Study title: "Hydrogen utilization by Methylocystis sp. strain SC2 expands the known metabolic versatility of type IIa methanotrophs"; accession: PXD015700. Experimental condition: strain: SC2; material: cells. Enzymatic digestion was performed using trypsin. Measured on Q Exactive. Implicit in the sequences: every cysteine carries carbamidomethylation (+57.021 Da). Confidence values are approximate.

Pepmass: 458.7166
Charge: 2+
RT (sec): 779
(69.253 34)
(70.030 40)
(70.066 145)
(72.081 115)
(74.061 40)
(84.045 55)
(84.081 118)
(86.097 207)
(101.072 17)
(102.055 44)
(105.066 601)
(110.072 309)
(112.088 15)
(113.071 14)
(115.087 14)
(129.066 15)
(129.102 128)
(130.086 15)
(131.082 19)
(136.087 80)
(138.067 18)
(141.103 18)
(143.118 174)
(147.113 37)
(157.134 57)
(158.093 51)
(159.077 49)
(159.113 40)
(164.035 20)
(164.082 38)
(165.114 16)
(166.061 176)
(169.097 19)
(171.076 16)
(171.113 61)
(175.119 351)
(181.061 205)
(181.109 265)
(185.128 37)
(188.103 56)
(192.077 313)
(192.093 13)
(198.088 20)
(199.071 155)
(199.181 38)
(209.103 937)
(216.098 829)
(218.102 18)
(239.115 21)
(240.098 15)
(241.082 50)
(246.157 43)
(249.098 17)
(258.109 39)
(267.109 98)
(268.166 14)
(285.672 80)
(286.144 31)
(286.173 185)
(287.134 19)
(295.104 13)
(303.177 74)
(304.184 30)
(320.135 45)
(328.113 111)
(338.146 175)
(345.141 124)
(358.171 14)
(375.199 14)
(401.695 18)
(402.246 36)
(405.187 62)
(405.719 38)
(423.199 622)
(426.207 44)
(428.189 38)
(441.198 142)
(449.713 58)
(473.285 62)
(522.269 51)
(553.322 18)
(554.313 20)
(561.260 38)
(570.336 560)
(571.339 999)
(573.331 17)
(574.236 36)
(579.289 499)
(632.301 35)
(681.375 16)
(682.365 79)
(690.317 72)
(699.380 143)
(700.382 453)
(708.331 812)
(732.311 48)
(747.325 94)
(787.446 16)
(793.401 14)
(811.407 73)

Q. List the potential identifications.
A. {"AHEGFAER": "99%"}

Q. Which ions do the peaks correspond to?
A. 84.045 -> imm. E-H2O, 102.055 -> imm. E, 110.072 -> imm. H, 112.088 -> imm. R-NH3, 158.093 -> y(1)-NH3, 175.119 -> y(1), 181.109 -> a(2), 198.088 -> b(4)²⁺, 209.103 -> b(2), 287.134 -> y(2)-NH3, 320.135 -> b(3)-H2O, 338.146 -> b(3), 358.171 -> y(3)-NH3, 375.199 -> y(3), 423.199 -> y(7)²⁺, 449.713 -> parent-H2O²⁺, 522.269 -> y(4), 579.289 -> y(5), 690.317 -> y(6)-H2O, 708.331 -> y(6)